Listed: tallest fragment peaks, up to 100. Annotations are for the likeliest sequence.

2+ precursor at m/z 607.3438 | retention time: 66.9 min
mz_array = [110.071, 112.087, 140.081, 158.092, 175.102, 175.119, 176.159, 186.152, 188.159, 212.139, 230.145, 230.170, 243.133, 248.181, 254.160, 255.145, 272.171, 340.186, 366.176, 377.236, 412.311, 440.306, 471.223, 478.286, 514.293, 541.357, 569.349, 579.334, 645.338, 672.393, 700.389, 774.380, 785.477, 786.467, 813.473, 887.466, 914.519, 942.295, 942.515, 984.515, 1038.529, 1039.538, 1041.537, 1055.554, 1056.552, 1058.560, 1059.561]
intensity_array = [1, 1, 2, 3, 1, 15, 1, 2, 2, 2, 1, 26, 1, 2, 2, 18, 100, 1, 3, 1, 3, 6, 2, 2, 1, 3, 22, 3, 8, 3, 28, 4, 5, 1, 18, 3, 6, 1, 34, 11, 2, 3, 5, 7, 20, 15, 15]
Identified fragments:
272.171  y2
942.515  b6
700.389  b4
230.170  whole tag
569.349  b3
255.145  y2-NH3
813.473  b5
175.119  y1
645.338  y5
914.519  a6
440.306  b2
785.477  a5
774.380  y6
412.311  a2
887.466  y7
541.357  a3
158.092  y1-NH3
672.393  a4
254.160  y2-H2O
471.223  internal-MIEP
340.186  internal-IEP
514.293  y4
112.087  immonium R-NH3
243.133  internal-LE
Likeliest peptide: (tmt)-PLEMIEPR (almost certain)
Mods: a TMT 6/10/11-plex tag on the N-terminus
Molecular formula: C51[13C]4H93N12[15N]O15S
Calculated monoisotopic mass: 1212.6739 Da
Mass error: -0.7 ppm
Explained intensity: 75%
Backbone bonds with an ion: 7 of 7
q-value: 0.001
Residues whose order the peaks leave open: none

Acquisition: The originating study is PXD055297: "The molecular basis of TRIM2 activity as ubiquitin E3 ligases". The study's record names Homo sapiens and Mus musculus. Conditions of this sample: method: TMT isobaric labelling, high pH reversed-phase fractionation, nanoLC-MS/MS DDA; fraction: fraction 10. Peptides were generated by digestion with trypsin. Fragmented using HCD.